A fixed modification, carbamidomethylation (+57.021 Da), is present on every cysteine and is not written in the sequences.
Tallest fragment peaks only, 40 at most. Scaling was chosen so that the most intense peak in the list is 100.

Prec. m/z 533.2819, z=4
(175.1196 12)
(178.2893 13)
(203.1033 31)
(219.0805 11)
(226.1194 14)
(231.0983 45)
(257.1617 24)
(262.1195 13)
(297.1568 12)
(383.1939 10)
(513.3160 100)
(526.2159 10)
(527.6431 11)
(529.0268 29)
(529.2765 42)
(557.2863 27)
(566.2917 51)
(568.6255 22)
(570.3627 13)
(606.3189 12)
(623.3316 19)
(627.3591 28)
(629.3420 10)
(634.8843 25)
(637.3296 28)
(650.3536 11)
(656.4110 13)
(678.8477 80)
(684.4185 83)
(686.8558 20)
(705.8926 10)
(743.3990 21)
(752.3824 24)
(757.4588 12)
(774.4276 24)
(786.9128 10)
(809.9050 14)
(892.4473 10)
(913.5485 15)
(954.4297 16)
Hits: {"CLLQHHAGITPQFNPLQR": "90%"}
Molecular formula: C94H148N30O25S | Calculated monoisotopic mass: 2129.0953 Da | Mass error: +1.5 ppm | Protein: Stationary phase-inducible protein CsiE (csiE, P54901) | Observed mass: 2129.098 Da | Specificity: one end was not made by the enzyme
Annotated peaks: 175.1196 [y1], 226.1194 [int. PQ], 257.1617 [y4 2+], 262.1195 [int. FN], 513.3160 [y4], 529.0268 [parent-NH3 4+], 529.2765 [parent-NH3 4+ M+1], 557.2863 [b10-H2O 2+], 566.2917 [b10 2+], 627.3591 [y5], 678.8477 [b12 2+], 752.3824 [b13 2+], 774.4276 [y6]

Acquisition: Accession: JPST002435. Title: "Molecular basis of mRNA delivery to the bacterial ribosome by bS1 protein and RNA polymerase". Source species: Escherichia coli. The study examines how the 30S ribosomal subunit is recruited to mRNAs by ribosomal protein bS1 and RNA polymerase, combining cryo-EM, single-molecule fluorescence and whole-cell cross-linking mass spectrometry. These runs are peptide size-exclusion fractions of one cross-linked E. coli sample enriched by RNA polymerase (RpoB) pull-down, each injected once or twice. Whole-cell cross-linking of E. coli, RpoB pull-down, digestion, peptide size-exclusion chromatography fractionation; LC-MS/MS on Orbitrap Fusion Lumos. Sample details: fraction: peptide SEC fraction 9. Proteins were cut into peptides with trypsin. Data were collected with HCD fragmentation on Orbitrap Fusion Lumos.